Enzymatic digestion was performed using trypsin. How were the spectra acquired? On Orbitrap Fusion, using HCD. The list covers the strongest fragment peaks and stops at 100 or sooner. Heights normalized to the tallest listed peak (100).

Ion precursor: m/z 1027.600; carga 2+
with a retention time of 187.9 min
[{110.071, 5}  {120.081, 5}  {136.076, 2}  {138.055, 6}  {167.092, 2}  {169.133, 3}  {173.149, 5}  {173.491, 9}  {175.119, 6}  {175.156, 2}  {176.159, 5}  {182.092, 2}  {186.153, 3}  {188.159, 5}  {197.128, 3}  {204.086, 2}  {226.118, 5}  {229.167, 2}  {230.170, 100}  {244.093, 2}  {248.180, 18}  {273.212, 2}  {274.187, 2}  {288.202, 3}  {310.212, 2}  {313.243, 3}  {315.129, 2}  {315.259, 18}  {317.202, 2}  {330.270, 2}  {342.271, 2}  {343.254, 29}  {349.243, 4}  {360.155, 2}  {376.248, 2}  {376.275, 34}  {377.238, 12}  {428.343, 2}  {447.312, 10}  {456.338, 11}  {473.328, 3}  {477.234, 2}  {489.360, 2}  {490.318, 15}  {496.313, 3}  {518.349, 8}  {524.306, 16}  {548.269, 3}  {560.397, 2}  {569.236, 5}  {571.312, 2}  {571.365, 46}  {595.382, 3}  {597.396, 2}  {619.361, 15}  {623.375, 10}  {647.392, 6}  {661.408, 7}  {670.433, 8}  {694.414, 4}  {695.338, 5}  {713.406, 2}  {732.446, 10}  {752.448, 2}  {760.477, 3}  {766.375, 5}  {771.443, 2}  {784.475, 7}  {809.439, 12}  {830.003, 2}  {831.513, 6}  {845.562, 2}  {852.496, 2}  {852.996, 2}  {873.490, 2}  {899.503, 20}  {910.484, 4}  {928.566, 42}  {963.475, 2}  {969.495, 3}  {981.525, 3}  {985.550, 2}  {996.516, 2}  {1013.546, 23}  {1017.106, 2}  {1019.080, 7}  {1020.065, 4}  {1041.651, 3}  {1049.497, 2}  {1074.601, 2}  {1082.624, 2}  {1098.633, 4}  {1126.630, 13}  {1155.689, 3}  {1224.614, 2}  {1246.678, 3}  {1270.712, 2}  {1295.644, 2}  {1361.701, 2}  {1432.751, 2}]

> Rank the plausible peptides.
(+229.16)-ILDVNDNIPVIENK(+229.16), probability 99%

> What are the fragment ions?
ion	m/z
y(1)+ +K(+229.16)	376.275
y(2)+ +N	490.318
y(3)+ +E	619.361
y(4)+ +I	732.446
y(5)+ +V	831.513
y(6)+ +P	928.566
y(7)+ +I	1041.651
y(8)+ +N	1155.689
y(9)+ +D	1270.712
b(1)+ +(+229.16)-I	343.254
b(2)+ +L	456.338
b(3)+ +D	571.365
b(4)+ +V	670.433
b(5)+ +N	784.475
b(6)+ +D	899.503
b(7)+ +N	1013.546
b(8)+ +I	1126.630
b(7)-NH3+	996.516
a(1)+	315.259
a(2)+	428.343
a(7)+	985.550
a(8)+	1098.633
p-NH3++	1019.080
int. PV-CO	169.133
int. PV	197.128
int. EN	244.093
int. IPV	310.212
whole tag	230.170
Likely co-fragmented peptide: (+229.16)-FFVADTANEALEAAK(+229.16), 2+, precursor 1028.06. Ions: y(2)+ 447.312, y(3)+ 518.349, b(2)+ 524.306, b(3)+ 623.375, y(4)+ 647.392, b(4)+ 694.414, y(5)+ 760.477, b(5)+ 809.439, b(6)+ 910.484, b(7)+ 981.525, y(8)+ 1074.601, b(9)+ 1224.614, y(10)+ 1246.678, b(10)+ 1295.644, y(12)+ 1432.751